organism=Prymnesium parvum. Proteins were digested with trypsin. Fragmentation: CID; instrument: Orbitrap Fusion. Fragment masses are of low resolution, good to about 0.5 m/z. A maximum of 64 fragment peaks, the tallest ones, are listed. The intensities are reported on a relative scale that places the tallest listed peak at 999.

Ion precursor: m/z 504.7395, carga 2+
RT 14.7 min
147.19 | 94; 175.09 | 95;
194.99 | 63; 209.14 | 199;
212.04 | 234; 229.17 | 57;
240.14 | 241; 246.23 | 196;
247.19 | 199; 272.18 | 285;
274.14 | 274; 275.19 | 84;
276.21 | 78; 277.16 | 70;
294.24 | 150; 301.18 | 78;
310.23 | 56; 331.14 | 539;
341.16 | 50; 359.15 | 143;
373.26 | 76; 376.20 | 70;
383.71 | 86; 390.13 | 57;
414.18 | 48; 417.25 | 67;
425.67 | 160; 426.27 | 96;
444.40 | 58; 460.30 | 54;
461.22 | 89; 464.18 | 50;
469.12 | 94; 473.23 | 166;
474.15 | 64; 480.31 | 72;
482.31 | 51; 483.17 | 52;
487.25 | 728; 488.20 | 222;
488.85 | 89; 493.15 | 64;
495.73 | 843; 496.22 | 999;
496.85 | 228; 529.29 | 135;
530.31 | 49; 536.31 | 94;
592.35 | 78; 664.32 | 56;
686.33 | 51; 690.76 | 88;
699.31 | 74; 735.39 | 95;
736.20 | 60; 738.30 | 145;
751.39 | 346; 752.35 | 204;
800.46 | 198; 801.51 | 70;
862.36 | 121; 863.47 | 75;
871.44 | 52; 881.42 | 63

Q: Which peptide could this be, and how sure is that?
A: GTVSQM[Oxidation]DVR
Est. probability: 0.99

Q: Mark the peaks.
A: prec-H2O(2+) (495.73) | y6 (751.39) | y2 (274.14) | b3-H2O (240.14) | y6 isotope (752.35) | b5 (473.23) | y7(2+) (425.67) | y1 (175.09) | b7 (735.39) | y4 (536.31) | a6 (592.35) | y6(2+) (376.20) | b5 isotope (474.15) | y5 (664.32)

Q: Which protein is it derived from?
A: pyruvate dehydrogenase (acetyl-transferring) (AB1Y20_009857, A0AB34K396), residues 47 to 55.

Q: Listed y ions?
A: y1, y2, y4, y5, y6 and y7.

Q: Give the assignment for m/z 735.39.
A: The ion at m/z 735.39 is b7, corresponding to the first 7 residues (GTVSQMD), charge 1+.